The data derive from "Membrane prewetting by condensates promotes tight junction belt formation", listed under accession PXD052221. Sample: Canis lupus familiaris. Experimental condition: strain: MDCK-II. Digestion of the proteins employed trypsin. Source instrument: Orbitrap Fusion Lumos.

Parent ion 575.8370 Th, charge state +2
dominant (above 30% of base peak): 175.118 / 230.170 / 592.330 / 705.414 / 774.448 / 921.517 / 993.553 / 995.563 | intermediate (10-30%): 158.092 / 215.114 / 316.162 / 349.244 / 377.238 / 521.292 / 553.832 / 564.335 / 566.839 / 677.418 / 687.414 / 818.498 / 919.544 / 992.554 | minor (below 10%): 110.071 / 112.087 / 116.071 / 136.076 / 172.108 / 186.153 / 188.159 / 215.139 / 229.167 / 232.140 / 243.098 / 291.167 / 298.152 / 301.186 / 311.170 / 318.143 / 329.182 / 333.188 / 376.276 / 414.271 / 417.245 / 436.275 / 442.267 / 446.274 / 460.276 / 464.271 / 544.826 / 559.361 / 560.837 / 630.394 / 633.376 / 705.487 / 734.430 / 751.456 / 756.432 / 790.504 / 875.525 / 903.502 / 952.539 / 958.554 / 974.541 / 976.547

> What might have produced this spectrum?
(tmt)-FSGALITGR, probability 0.90

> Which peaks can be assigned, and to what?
{"imm R-NH3": 112.087, "y1-NH3": 158.092, "y1": 175.118, "y2-NH3": 215.114, "internal-IT": 215.139, "tag ion": 230.170, "y2": 232.140, "y3-NH3": 316.162, "internal-SGAL": 329.182, "y3": 333.188, "a1": 349.244, "b1": 377.238, "a2": 436.275, "y4": 446.274, "b2": 464.271, "b3": 521.292, "y5": 559.361, "a4": 564.335, "prec-H2O++": 566.839, "b4": 592.330, "y6": 630.394, "a5": 677.418, "y7": 687.414, "b5": 705.414, "y8-H2O": 756.432, "y8": 774.448, "a6": 790.504, "b6": 818.498, "b7": 919.544, "b8-H2O": 958.554}

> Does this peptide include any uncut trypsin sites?
No missed cleavages.

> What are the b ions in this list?
b1, b2, b3, b4, b5, b6 and b7.